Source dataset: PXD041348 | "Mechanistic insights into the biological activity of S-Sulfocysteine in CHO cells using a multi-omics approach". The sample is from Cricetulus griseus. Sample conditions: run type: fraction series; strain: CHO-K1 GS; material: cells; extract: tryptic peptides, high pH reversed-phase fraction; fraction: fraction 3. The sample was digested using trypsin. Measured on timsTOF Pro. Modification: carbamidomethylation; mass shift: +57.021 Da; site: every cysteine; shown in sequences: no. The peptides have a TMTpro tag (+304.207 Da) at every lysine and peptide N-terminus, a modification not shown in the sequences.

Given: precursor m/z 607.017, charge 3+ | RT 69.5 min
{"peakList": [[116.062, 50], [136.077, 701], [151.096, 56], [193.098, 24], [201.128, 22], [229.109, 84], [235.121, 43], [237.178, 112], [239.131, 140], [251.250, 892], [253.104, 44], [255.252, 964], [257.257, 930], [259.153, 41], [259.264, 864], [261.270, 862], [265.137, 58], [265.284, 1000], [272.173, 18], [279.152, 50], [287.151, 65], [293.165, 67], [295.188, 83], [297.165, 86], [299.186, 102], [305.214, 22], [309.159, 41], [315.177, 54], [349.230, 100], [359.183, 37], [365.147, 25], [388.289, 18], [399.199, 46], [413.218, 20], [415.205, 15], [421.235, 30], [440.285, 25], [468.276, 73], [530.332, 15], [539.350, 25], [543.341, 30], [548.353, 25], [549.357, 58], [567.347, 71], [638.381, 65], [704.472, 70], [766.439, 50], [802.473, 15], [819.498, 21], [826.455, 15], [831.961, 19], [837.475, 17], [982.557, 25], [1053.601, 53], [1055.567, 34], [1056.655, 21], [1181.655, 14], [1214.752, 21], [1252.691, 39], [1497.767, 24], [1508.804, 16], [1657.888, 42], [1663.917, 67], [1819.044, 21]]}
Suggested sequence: YVAQAYDKPR [very likely]
Modified residues: only the fixed ones; Elemental formula: C71[13C]14H133N17[15N]4O22; Monoisotopic mass: 1818.0285 Da; Explained intensity: 15%; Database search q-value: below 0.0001; Neutral mass: 1818.029 Da; Order not shown by the fragments: P9-R10
Annotation: immonium Y 136.077; b1 468.276; b2 567.347; y3 704.472; b3 638.381; y6 1053.601; b4 766.439; y8 1252.691; y5 982.557; a1 440.285; a2 539.350; tag ion 305.214; y4 819.498; y2 272.173; b5 837.475; y4-NH3 802.473; y7 1181.655